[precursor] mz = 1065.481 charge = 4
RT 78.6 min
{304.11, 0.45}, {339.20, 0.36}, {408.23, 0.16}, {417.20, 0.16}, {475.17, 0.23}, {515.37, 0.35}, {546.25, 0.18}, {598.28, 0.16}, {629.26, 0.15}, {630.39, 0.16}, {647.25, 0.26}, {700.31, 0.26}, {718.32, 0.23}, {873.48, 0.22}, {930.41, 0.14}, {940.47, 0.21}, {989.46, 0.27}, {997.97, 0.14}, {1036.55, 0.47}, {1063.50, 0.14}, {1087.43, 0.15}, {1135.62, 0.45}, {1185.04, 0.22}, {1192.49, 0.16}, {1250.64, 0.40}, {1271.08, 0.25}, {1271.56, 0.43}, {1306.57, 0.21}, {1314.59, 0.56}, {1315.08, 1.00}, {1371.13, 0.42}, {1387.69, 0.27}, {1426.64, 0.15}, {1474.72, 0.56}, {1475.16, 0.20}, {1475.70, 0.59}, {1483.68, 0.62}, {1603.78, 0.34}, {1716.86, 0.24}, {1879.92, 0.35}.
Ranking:
1. STDLDTATEEDVP[Oxidation]QLSGDNEMDYLESHDVYNEDVLKR: 0.90
Chemical formula: C177H272N46O74S
Theoretical neutral mass: 4257.8656 Da
Explained intensity: 65%
Cleavages seen: 19 of 36
From protein: Sperm equatorial segment protein 1 (JEQ12_017840, A0A6P9FR57)
Taxon: Ovis aries
Measured neutral mass: 4257.895 Da
Identified fragments: 515.37 y4 | 630.39 y5 | 873.48 y7 | 1036.55 y8 | 1135.62 y9 | 1250.64 y10 | 1387.69 y11 | 1474.72 y12 | 1603.78 y13 | 1716.86 y14 | 1879.92 y15 | 940.47 y15^2 | 997.97 y16^2 | 1063.50 y17^2 | 1185.04 y19^2 | 1271.08 y21^2 | 1314.59 y22^2 | 1371.13 y23^2 | 304.11 b3 | 417.20 b4 | 989.46 y16-NH3^2 | 1426.64 y24-NH3^2 | 475.17 internal TEED | 1315.08 y22^2 M+1

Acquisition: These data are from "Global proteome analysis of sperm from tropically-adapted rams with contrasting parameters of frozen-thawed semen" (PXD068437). The sample was taken from Ovis aries. Sample details: strain: hair sheep. Cleavage enzyme: trypsin. Mass spectrometer used: Q Exactive Plus.